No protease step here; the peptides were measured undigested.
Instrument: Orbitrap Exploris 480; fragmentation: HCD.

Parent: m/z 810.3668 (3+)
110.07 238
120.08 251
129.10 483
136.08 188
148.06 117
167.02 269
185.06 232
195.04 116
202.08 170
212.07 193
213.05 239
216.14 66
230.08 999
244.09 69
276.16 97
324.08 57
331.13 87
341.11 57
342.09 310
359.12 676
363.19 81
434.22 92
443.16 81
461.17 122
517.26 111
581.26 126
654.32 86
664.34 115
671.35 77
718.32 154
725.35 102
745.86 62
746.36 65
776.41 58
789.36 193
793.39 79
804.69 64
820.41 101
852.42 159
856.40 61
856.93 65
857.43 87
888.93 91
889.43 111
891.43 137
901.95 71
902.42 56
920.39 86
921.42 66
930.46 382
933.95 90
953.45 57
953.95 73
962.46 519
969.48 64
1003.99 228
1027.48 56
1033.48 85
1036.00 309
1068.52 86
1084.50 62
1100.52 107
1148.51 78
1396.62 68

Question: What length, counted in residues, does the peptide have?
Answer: The peptide is 21 residues long.

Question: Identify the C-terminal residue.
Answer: That is glutamate (E).

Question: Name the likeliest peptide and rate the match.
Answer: DNEFGYSNRVVDLMAHM[Oxidation]ASKE, very high

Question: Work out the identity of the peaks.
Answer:
110.07,imm H
120.08,imm F
136.08,imm Y
148.06,y1
202.08,a2
212.07,b2-H2O
213.05,b2-NH3
216.14,SK internal
230.08,b2
244.09,NE internal
276.16,y2
331.13,a3
341.11,b3-H2O
342.09,b3-NH3
359.12,b3
363.19,y3
434.22,y4
581.26,y5
654.32,y6-CH4SO
718.32,y6
725.35,y7-CH4SO
789.36,y7
804.69,parent-NH3+++
820.41,y15-CH4SO++
852.42,y15++
856.40,b15++
901.95,y16-CH4SO++
920.39,y8
930.46,y17-CH4SO++
933.95,y16++
953.45,y17-H2O++
953.95,y17-NH3++
962.46,y17++
969.48,y9-CH4SO
1003.99,y18-CH4SO++
1027.48,y18-NH3++
1033.48,y9
1036.00,y18++
1068.52,y19-CH4SO++
1084.50,y10-CH4SO
1100.52,y19++
1148.51,y10
1396.62,b12

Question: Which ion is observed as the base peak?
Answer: The peak at m/z 230.08 is the ion b2, which here means the first 2 residues (DN), charge 1+.

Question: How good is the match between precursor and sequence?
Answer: Compared with the calculated m/z (810.3669), the error amounts to -0.1 ppm.

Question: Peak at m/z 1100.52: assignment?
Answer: m/z 1100.52: y19++, the last 19 residues (EFGYSNRVVDLMAHMASKE), charge 2+.

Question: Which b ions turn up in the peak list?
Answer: b2, b3, b12 and b15.